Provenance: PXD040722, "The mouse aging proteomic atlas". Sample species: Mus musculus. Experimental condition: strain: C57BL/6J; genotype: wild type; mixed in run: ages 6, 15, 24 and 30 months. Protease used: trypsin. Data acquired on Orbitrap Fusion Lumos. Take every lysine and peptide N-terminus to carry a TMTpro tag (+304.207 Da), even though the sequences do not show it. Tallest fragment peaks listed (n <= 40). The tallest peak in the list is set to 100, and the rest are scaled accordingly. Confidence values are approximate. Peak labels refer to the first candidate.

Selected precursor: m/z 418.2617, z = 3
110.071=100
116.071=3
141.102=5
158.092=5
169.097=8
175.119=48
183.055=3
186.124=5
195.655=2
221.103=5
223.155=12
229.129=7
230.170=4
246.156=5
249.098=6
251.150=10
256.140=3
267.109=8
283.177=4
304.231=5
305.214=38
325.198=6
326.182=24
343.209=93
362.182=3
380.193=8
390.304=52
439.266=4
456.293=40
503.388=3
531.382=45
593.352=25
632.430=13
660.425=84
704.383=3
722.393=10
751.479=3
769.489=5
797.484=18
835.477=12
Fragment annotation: 110.071 imm(H); 343.209 y3; 660.425 b3; 390.304 a1; 175.119 y1; 531.382 b2; 456.293 y4; 305.214 whole tag; 593.352 y5; 326.182 y3-NH3; 797.484 b4; 632.430 a3; 835.477 y7; 223.155 HL-CO internal; 722.393 y6; 251.150 HL internal; 380.193 LEH internal; 267.109 EH internal; 169.097 PA internal; 229.129 y2-NH3; 249.098 EH-H2O internal; 325.198 y3-H2O; 158.092 y1-NH3; 769.489 a4; 246.156 y2; 141.102 PA-CO internal; 439.266 y4-NH3; 503.388 a2; 704.383 y6-H2O; 362.182 LEH-H2O internal
Peptide call: ILEHLPAR, high
Modified residues: only the fixed ones
Calculated monoisotopic mass: 1251.7624 Da
Share of listed intensity explained: 95%
Bonds covered: 7 of 7
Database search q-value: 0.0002
From protein: Patatin-like phospholipase domain-containing protein 2 (Pnpla2, Q8BJ56)
Location: 298-305
Observed mass: 1251.763 Da